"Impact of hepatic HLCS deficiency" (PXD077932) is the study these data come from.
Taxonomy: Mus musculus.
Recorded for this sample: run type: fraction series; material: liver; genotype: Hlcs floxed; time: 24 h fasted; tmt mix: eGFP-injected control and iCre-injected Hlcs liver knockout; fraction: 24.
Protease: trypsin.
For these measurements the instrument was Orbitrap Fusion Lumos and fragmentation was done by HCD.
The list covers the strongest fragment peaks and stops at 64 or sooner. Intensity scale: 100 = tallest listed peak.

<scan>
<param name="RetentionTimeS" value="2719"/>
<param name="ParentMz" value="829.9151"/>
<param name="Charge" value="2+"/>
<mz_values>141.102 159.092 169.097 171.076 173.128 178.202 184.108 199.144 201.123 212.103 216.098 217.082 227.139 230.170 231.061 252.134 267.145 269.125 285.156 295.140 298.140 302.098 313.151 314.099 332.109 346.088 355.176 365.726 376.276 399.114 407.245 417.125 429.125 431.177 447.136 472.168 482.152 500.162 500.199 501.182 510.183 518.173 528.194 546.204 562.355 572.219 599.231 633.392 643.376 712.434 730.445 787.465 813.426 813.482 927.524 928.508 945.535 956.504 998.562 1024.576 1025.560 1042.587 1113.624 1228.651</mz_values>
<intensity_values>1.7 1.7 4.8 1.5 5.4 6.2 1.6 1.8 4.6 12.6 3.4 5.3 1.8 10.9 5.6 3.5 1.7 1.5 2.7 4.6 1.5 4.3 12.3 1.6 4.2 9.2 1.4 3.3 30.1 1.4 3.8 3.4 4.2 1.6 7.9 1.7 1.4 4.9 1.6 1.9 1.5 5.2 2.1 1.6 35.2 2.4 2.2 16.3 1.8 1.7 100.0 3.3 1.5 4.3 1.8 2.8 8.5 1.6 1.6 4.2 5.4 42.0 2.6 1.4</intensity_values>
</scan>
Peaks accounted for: y1+ = 376.276, y2+ = 562.355, y3+ = 633.392, y4+ = 730.445, y6+ = 945.535, y7+ = 1042.587, y8+ = 1113.624, y9+ = 1228.651, b2+ = 201.123, b4+ = 431.177, b5+ = 546.204, y4-H2O+ = 712.434, y5-H2O+ = 813.482, y6-H2O+ = 927.524, y6-NH3+ = 928.508, y7-H2O+ = 1024.576, y7-NH3+ = 1025.560, b3-H2O+ = 298.140, b5-H2O+ = 528.194, b6-H2O+ = 599.231, a2+ = 173.128, internal AP-CO = 141.102, internal AP = 169.097, internal PN-CO = 184.108, internal PN = 212.103, internal NT = 216.098, internal TD = 217.082, internal DD = 231.061, internal PNT-H2O = 295.140, internal DDA = 302.098, internal PNT = 313.151, internal TDD-H2O = 314.099, internal TDD = 332.109, internal DDD = 346.088, internal PAW = 355.176, internal DDDA = 417.125, internal TDDD = 447.136, immonium W = 159.092, intact tag = 230.170
Matches:
  VTDDDAPNTPAWK(tmt)	99%
Modifications: a TMT 6/10/11-plex tag on K13
Chemical formula: C70[13C]4H112N17[15N]O25
Calculated monoisotopic mass: 1657.8151 Da
Error: +0.4 ppm
Share of listed intensity explained: 85%
Bonds covered: 9 of 12
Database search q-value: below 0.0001
From protein: Cadherin-1 (Cdh1, P09803)
Location: 400-412